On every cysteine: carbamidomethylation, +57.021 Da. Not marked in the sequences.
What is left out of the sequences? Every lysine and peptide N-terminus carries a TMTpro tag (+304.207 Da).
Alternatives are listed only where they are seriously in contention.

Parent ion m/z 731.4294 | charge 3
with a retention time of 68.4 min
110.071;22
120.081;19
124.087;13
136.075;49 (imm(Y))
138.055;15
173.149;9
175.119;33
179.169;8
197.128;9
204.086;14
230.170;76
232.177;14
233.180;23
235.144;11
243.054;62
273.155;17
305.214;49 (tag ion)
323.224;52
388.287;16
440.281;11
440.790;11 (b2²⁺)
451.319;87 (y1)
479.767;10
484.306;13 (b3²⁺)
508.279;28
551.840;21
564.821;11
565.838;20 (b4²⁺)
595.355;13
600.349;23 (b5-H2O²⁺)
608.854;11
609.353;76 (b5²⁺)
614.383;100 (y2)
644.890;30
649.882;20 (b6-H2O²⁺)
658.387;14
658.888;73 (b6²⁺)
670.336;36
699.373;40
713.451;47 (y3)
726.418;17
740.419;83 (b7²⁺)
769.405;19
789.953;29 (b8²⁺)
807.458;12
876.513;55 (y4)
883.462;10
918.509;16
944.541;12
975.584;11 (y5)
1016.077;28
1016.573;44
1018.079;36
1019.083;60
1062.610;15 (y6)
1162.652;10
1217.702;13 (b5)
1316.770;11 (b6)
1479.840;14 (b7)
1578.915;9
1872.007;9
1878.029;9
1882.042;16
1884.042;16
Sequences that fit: {"KE(+14.02)SYSVYVYK": "good"}
Molecular formula: C85[13C]21H165N15[15N]6O27; Error: -2.1 ppm; Bond coverage: 8 of 9; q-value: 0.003; Neutral mass: 2191.266 Da; Order not fixed by the main ion series: K1-E2

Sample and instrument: Taxon: Homo sapiens. Digestion of the proteins employed trypsin. Acquired on Orbitrap Exploris 480 with HCD.